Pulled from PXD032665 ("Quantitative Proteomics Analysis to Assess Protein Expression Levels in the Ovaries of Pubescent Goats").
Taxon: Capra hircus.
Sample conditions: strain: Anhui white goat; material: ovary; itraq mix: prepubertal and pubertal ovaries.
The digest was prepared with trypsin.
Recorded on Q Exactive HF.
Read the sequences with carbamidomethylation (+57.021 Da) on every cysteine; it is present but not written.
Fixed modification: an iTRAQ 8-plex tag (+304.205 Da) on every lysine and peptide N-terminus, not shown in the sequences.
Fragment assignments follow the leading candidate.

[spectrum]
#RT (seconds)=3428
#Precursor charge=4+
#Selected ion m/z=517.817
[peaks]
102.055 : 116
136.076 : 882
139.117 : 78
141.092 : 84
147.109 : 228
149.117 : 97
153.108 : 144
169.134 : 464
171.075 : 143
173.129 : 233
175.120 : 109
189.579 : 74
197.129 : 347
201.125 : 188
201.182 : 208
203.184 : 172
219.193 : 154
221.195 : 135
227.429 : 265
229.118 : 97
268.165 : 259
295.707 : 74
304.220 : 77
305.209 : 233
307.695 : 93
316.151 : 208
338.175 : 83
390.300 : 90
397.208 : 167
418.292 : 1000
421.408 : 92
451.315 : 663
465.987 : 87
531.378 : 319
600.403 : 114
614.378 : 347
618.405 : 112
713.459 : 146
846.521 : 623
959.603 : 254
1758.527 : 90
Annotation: y1+ +K (451.315), y2+ +Y (614.378), y2++ (307.695), b1+ +I (418.292), b2+ +I (531.378), b3+ +S (618.405), b5+ +LD (846.521), b6+ +L (959.603), b3-H2O+ (600.403), a1+ (390.300), internal PV-CO (169.134), internal PV (197.129), internal LD (229.118), internal PVA (268.165), internal SLD (316.151), internal PVAE (397.208), immonium E (102.055), immonium Y (136.076), cleaved tag (305.209)
Best candidate: IISLDLPVAEVYK
Match probability: 99%
Mods: only the fixed ones; Elemental formula: C83[13C]14H162N20[15N]2O26; Explained intensity: 68%; Bond coverage: 7 of 12; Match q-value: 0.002; Order taken from the database: L4-D5, P7-V11